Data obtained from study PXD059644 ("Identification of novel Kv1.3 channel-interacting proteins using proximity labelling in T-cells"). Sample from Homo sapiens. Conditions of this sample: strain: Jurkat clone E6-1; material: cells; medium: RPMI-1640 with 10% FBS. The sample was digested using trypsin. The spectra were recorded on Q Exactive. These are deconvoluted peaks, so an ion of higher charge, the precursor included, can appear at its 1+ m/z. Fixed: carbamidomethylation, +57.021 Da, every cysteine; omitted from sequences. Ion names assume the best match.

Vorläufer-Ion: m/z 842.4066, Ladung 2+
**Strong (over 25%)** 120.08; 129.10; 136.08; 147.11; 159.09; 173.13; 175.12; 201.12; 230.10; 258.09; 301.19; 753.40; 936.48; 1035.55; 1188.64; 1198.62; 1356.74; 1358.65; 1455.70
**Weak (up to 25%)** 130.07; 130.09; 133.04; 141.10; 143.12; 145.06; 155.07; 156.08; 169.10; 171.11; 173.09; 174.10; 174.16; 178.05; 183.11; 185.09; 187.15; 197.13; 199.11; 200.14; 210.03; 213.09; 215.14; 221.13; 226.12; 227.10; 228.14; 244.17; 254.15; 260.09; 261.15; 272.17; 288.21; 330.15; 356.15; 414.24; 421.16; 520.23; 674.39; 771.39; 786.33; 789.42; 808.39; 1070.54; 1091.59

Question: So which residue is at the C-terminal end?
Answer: Residue: lysine (K).

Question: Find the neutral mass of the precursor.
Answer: A neutral mass of 1682.799 Da follows from (m/z − 1.00728) × 2.

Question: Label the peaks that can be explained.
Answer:
147.11: y1 +K
674.39: y5
789.42: y6 +D
936.48: y7 +F
1035.55: y8 +V
1198.62: y9 +Y
1358.65: y10 +C
1455.70: y11 +P
129.10: y1-H2O
130.09: y1-NH3
771.39: y6-H2O
201.12: a2
421.16: internal PCY
520.23: internal VPCY
120.08: immonium F
133.04: immonium C(cam)
136.08: immonium Y

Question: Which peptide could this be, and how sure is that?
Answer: {"EVPCYVFDEELRK": 0.99}